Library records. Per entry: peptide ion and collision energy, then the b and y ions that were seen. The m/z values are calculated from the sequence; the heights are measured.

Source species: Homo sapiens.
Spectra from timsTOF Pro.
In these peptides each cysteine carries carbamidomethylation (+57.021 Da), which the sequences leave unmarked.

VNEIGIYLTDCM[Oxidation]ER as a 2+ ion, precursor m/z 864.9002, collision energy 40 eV
(343.161;79) (b3)
(513.267;85) (b5)
(626.351;59) (b6)
(827.302;100) (y6)
(902.498;58) (b8)
(940.386;37) (y7)
(1103.450;87) (y8)
(1216.534;28) (y9)
(1273.555;30) (y10)

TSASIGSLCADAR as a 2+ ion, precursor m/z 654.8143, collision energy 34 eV
(246.156;23) (y2)
(347.156;27) (b4)
(432.220;20) (y4)
(517.262;30) (b6)
(592.251;20) (y5)
(705.335;56) (y6)
(792.367;35) (y7)
(849.388;100) (y8)
(962.472;20) (y9)
(1049.504;32) (y10)
(1120.542;17) (y11)

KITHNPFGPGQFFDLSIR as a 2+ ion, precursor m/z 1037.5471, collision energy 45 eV
(375.235;17) (y3)
(480.293;51) (b4)
(488.319;79) (y4)
(594.336;100) (b5)
(603.346;22) (y5)
(691.389;14) (b6)
(750.414;28) (y6)
(838.457;55) (b7)
(895.478;71) (b8)
(897.483;23) (y7)
(1025.542;11) (y8)
(1049.553;15) (b10)
(1082.563;24) (y9)
(1177.611;15) (b11)
(1179.616;22) (y10)
(1236.637;16) (y11)
(1383.706;12) (y12)
(1480.758;20) (y13)
(1586.775;31) (b14)
(1594.801;16) (y14)

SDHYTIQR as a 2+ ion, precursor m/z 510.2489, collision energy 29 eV
(303.178;24) (y2)
(340.125;46) (b3)
(416.262;22) (y3)
(503.188;23) (b4)
(517.309;100) (y4)
(604.236;27) (b5)
(680.373;70) (y5)
(817.432;30) (y6)

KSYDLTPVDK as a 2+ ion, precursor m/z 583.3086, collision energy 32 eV
(379.198;100) (b3)
(458.261;95) (y4)
(494.225;89) (b4)
(559.309;80) (y5)
(607.309;54) (b5)
(672.393;73) (y6)
(708.356;86) (b6)
(787.420;84) (y7)
(950.483;99) (y8)
(1019.504;79) (b9)
(1037.515;61) (y9)

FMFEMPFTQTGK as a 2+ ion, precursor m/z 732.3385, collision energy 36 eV
(426.185;78) (b3)
(534.288;69) (y5)
(778.409;100) (y7)
(909.450;42) (y8)
(1038.492;32) (y9)
(1185.561;75) (y10)
(1316.601;24) (y11)

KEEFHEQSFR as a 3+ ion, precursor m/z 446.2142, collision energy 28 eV
(322.187;28) (y2)
(402.193;47) (y6++)
(409.219;33) (y3)
(475.728;31) (y7++)
(534.256;36) (b4)
(537.278;48) (y4)
(540.249;62) (y8++)
(604.770;40) (y9++)
(666.321;100) (y5)
(671.315;22) (b5)
(803.379;51) (y6)
(950.448;17) (y7)

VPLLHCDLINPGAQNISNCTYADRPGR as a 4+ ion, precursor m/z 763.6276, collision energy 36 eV
(418.210;69) (b7++)
(474.752;58) (b8++)
(485.294;37) (y4)
(548.254;43) (y9++)
(600.321;40) (y5)
(605.275;100) (y10++)
(636.842;67) (b11++)
(648.791;59) (y11++)
(665.353;60) (b12++)
(705.333;56) (y12++)
(720.386;39) (b6)
(762.355;21) (y13++)
(826.384;32) (y14++)
(834.422;33) (y7)
(835.413;25) (b7)
(861.902;63) (y15++)
(890.413;30) (y16++)
(938.940;46) (y17++)
(948.497;53) (b8)
(995.961;28) (y18++)
(1052.503;69) (y19++)
(1061.581;8) (b9)
(1095.500;17) (y9)
(1175.624;37) (b10)
(1246.574;54) (y22++)